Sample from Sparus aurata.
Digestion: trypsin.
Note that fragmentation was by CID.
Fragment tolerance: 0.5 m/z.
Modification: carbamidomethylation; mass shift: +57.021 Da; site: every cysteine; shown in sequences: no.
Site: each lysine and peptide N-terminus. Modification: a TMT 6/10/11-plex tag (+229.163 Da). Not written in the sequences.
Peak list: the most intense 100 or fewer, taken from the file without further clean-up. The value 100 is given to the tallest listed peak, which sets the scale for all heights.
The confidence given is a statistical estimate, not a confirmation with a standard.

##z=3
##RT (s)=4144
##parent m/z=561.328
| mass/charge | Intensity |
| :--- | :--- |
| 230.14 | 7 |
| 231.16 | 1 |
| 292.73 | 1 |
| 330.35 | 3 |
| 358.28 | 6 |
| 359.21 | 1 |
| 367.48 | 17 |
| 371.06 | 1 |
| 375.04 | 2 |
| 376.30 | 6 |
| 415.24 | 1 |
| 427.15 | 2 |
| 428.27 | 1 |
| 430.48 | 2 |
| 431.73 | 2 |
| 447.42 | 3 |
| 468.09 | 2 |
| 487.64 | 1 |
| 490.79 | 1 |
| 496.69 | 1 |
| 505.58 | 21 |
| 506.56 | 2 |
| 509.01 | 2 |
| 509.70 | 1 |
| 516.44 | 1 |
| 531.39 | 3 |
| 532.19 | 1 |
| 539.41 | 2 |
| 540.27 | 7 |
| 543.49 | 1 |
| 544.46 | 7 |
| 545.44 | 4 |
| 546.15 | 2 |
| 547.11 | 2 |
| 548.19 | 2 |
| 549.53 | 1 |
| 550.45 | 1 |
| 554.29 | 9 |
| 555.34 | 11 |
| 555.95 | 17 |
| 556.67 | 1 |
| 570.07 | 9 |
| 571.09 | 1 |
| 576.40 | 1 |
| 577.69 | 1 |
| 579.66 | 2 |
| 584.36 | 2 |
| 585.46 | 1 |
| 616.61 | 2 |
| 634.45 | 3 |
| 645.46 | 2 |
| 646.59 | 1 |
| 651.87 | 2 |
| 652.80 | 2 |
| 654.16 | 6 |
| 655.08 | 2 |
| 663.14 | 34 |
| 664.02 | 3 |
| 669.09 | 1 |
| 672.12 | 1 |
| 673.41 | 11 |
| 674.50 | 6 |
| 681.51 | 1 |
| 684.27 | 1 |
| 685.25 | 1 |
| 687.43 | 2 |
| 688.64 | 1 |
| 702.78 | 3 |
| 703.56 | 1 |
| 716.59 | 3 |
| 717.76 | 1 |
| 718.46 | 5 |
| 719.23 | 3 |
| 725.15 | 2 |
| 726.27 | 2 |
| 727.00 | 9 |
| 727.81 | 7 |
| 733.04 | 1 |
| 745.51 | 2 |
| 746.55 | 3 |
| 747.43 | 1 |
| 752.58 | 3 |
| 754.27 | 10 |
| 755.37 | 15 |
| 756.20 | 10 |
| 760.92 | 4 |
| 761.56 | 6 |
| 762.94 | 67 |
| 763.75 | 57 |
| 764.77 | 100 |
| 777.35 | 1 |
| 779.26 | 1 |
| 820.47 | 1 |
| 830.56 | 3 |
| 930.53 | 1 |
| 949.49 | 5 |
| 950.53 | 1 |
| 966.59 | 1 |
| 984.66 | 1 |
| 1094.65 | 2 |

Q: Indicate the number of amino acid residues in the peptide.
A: 8 residues in total.

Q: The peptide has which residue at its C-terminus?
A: Lysine, written K.

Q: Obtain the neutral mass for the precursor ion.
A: The m/z less the proton mass (1.00728), all multiplied by 3, is 1680.962 Da.

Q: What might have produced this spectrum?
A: QGEEFEKK [almost certain, 99%]

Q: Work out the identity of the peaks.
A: [(330.35, "a1"), (367.48, "y2^2+"), (376.30, "y1"), (505.58, "y4^2+"), (544.46, "b3"), (555.34, "precursor-H2O^3+"), (570.07, "y5^2+"), (634.45, "y6^2+"), (663.14, "y7^2+"), (673.41, "b4"), (674.50, "b4 13C"), (716.59, "y2-NH3"), (717.76, "y2-NH3 13C"), (949.49, "b6"), (950.53, "b6 13C")]

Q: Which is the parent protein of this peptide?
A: Adenylate kinase isoenzyme 1 (AK1, A0A671VBF9), residues 117 to 124.

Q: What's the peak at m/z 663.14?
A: That peak, m/z 663.14, is y7^2+: the last 7 residues (GEEFEKK), charge 2+.

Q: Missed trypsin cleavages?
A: The peptide has 1, after K7.

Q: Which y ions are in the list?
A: y1, y2, y4, y5, y6 and y7.